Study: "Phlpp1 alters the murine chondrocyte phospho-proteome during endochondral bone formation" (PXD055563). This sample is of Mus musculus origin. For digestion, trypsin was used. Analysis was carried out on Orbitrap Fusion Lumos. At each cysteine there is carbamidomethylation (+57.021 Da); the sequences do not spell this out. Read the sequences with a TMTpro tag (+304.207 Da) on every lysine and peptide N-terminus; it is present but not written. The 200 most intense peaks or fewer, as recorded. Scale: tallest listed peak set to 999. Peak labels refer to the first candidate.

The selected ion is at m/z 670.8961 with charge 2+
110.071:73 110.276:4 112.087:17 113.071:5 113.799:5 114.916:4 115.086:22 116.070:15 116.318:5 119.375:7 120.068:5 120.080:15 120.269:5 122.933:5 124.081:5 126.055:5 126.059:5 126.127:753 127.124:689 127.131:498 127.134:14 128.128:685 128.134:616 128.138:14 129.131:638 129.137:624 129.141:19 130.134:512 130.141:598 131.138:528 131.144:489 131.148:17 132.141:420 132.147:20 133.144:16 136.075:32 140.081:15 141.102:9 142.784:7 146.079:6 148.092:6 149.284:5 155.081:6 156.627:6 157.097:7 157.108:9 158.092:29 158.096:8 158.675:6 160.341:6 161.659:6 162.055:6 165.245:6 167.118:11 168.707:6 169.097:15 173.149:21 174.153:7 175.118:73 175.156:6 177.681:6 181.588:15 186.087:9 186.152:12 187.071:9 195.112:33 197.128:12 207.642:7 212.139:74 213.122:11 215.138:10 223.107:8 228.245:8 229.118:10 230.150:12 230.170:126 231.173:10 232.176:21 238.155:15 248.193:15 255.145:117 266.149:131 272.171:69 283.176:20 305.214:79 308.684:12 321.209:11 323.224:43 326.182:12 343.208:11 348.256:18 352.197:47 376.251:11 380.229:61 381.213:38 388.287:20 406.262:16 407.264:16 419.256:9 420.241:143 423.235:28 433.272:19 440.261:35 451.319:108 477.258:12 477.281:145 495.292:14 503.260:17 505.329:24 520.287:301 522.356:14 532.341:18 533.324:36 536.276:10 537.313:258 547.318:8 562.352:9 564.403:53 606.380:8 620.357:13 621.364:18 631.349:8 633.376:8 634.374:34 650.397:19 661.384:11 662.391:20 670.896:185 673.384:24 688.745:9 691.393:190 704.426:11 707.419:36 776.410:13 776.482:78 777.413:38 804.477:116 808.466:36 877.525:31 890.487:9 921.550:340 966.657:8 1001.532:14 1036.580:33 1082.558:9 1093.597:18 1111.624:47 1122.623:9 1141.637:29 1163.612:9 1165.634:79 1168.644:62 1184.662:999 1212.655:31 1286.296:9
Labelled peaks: [(175.118, "y1"), (272.171, "y2"), (343.208, "y3"), (440.261, "y4"), (537.313, "y5"), (650.397, "y6"), (707.419, "y7"), (808.466, "y8"), (921.550, "y9"), (420.241, "b1"), (533.324, "b2"), (634.374, "b3"), (691.393, "b4"), (804.477, "b5"), (157.108, "y1-H2O"), (158.092, "y1-NH3"), (255.145, "y2-NH3"), (326.182, "y3-NH3"), (423.235, "y4-NH3"), (520.287, "y5-NH3"), (633.376, "y6-NH3"), (673.384, "b4-H2O"), (505.329, "a2"), (606.380, "a3"), (776.482, "a5"), (670.896, "parent 2+"), (266.149, "int. PPA"), (112.087, "immonium R-NH3"), (305.214, "tag ion"), (126.127, "reporter ion"), (127.124, "reporter ion"), (127.131, "reporter ion"), (127.134, "reporter ion"), (128.128, "reporter ion"), (128.134, "reporter ion"), (128.138, "reporter ion"), (129.131, "reporter ion"), (129.137, "reporter ion"), (129.141, "reporter ion"), (130.134, "reporter ion"), (130.141, "reporter ion"), (131.138, "reporter ion"), (131.144, "reporter ion"), (131.148, "reporter ion"), (132.141, "reporter ion"), (132.147, "reporter ion"), (133.144, "reporter ion")]
Peptide matches:
* DLTGIPPAPR	0.99
PTMs: only the fixed ones; Calculated mass: 1339.7784 Da; Error: -0.6 ppm; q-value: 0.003